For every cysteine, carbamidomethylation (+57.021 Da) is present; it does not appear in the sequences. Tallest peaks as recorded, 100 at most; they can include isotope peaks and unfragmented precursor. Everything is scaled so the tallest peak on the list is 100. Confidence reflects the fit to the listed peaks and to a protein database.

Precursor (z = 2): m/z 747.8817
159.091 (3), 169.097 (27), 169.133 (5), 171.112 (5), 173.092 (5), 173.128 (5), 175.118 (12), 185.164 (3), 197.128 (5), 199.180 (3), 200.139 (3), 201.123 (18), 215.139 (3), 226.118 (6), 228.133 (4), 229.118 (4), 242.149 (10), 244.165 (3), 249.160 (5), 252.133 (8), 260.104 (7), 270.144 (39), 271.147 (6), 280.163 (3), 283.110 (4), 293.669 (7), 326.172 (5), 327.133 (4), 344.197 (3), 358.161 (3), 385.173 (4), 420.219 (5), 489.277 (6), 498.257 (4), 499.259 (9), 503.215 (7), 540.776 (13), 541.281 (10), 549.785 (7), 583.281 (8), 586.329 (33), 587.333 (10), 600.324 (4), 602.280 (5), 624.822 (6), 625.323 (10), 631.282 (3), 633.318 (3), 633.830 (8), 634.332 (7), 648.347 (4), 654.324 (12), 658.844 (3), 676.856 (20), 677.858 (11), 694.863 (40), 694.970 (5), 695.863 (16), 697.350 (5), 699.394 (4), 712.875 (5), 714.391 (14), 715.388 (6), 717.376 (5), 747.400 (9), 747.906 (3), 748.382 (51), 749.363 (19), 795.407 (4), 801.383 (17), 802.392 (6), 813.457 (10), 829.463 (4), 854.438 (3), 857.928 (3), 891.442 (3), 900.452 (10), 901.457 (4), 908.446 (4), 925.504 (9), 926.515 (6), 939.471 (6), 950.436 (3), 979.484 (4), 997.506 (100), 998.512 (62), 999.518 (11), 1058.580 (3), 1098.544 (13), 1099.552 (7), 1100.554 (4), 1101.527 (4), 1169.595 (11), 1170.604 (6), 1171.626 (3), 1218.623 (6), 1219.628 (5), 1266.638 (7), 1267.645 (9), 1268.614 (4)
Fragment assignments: y1 +R (175.12); y4 +GTS (420.22); y5 +Y (583.28); y6 +A (654.32); y7 +F (801.38); y8 +V (900.45); y9 +P (997.51); y9++ (499.26); y10 +T (1098.54); y10++ (549.79); y11 +A (1169.60); y12 +P (1266.64); y12++ (633.83); b2 +DL (229.12); b3 +P (326.17); b5 +AT (498.26); y9-H2O (979.48); y10-H2O++ (540.78); y12-H2O++ (624.82); y12-NH3++ (625.32); a2 (201.12); internal PAT-H2O (252.13); internal PAT (270.14); internal PVF (344.20); internal PAT M+1 (271.15); y10-H2O++ M+1 (541.28); y12++ M+1 (634.33); y7 M+1 (802.39); y8 M+1 (901.46); y9 M+1 (998.51); y9 M+2 (999.52); y10 M+1 (1099.55); y10 M+2 (1100.55); y11 M+1 (1170.60); y12 M+1 (1267.65)
Leading candidate: DLPATPVFAYGTSR
Posterior probability: 99%
Other contenders: none
PTMs: none
Molecular formula: C68H103N17O21
Explained intensity: 48%
Cleavages seen: 10 of 13
Protein match: Multicopper oxidase LPR1-like (LOC104243943, A0A1U7YE60)
Position in protein: 73-86
Residues whose order the peaks leave open: D1-L2, G11-S13

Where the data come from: Taxonomy: Nicotiana benthamiana. The proteins were cleaved with trypsin. MS/MS on Q Exactive, fragmentation by HCD.